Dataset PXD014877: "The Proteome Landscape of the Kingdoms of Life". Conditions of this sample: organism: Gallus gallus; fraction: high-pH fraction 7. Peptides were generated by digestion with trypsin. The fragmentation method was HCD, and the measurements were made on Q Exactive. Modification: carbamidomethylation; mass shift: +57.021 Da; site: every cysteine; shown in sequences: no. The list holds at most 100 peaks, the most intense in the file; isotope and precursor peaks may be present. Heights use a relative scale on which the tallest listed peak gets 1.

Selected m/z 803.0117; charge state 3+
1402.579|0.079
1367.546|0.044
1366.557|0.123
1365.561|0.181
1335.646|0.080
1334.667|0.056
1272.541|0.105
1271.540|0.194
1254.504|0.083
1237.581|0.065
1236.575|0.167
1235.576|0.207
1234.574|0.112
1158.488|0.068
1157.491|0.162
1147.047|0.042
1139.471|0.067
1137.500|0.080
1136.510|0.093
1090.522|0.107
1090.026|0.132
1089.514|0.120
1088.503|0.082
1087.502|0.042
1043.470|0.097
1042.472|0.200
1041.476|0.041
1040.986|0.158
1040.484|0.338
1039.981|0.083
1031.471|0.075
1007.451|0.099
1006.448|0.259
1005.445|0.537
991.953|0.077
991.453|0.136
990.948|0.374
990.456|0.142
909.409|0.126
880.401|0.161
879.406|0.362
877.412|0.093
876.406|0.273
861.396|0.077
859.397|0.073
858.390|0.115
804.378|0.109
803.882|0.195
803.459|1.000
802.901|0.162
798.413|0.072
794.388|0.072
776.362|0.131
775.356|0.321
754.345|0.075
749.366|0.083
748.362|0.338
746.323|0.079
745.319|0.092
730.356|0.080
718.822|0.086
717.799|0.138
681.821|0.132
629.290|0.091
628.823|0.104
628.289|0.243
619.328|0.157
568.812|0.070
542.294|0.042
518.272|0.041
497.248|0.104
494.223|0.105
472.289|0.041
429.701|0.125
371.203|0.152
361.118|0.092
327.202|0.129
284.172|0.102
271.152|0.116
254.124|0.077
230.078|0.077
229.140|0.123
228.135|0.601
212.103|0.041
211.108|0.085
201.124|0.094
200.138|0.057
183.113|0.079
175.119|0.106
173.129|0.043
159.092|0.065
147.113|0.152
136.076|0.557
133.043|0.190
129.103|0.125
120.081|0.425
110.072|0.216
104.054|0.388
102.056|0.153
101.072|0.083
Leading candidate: NRPEMFTEMNDYMETFSHK [99%]
Precursor mass error: +2.2 ppm; Bond coverage: 16 of 18; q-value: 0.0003; Order taken from the database: N1-R2, P3-E4
Peak labels: {"147.11": "y1+", "284.17": "y2+", "371.20": "y3+", "518.27": "y4+", "619.33": "y5+", "748.36": "y6+", "879.41": "y7+", "1042.47": "y8+", "1157.49": "y9+", "1271.54": "y10+", "1402.58": "y11+", "271.15": "b2+", "497.25": "b4+", "628.29": "b5+", "775.36": "b6+", "876.41": "b7+", "1005.45": "b8+", "1365.56": "b11+", "129.10": "y1-H2O+", "730.36": "y6-H2O+", "861.40": "y7-H2O+", "1139.47": "y9-H2O+", "1254.50": "y10-NH3+", "254.12": "b2-NH3+", "858.39": "b7-H2O+", "429.70": "b7-H2O++", "494.22": "b8-H2O++", "230.08": "int(ND)", "361.12": "int(MND)", "102.06": "E immonium", "104.05": "M immonium", "110.07": "H immonium", "120.08": "F immonium", "136.08": "Y immonium", "629.29": "b5+ iso1", "749.37": "y6+ iso1", "776.36": "b6+ iso1", "859.40": "b7-H2O+ iso1", "877.41": "b7+ iso1", "1006.45": "b8+ iso1", "1007.45": "b8+ iso2", "1043.47": "y8+ iso1", "1158.49": "y9+ iso1", "1272.54": "y10+ iso1", "1366.56": "b11+ iso1"}
Further peaks fit a co-eluting peptide: LNVVYTEDHVFSSDYYSPLR (3+, m/z 802.05): y1+ 175.12, b2+ 228.14, b3+ 327.20, y4+ 472.29, y6+ 798.41, y9+ 1087.50, y10+ 1234.57